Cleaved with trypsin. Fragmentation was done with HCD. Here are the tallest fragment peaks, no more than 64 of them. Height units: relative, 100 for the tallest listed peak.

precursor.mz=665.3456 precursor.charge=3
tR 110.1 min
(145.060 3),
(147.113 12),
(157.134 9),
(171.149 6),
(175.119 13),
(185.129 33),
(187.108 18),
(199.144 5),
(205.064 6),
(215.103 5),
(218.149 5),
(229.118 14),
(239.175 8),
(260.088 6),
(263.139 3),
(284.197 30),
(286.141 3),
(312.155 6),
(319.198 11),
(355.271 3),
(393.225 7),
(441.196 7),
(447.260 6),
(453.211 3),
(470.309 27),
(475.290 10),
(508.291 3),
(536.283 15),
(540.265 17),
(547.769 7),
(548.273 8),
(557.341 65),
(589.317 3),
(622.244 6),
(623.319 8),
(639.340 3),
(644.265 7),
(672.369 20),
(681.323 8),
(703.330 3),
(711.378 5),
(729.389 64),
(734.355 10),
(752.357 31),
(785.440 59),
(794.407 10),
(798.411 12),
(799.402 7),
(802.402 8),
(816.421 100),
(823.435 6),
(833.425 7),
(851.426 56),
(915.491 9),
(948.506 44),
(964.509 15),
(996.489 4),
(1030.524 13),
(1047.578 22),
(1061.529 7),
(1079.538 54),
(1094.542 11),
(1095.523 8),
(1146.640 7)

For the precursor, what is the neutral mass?
1993.015 Da, from (m/z − 1.00728) × 3.

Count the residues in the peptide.
It contains 19 residues.

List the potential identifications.
DGILHSEVIDVSGDSPVVR
Est. probability: 0.98
Competing matches: nothing close

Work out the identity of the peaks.
175.12: y1+
470.31: y4+
557.34: y5+
672.37: y6+
729.39: y7+
816.42: y8+
915.49: y9+
1030.52: y10+
798.41: y15++
286.14: b3+
536.28: b5+
623.32: b6+
752.36: b7+
851.43: b8+
964.51: b9+
1079.54: b10+
711.38: y7-H2O+
799.40: y8-NH3+
1061.53: b10-H2O+
145.06: a2+
508.29: a5+
823.44: a8+
171.15: internal VV-CO
187.11: internal VS
199.14: internal VV
215.10: internal DV
229.12: internal EV
260.09: internal SGD
453.21: internal HSEV
Looks chimeric with: LAVVYPVDEVVK [z=2] - y1+ 147.11, b2+ 185.13, b3+ 284.20, y5+ 589.32, y7+ 785.44, y8+ 948.51, y9+ 1047.58, y10+ 1146.64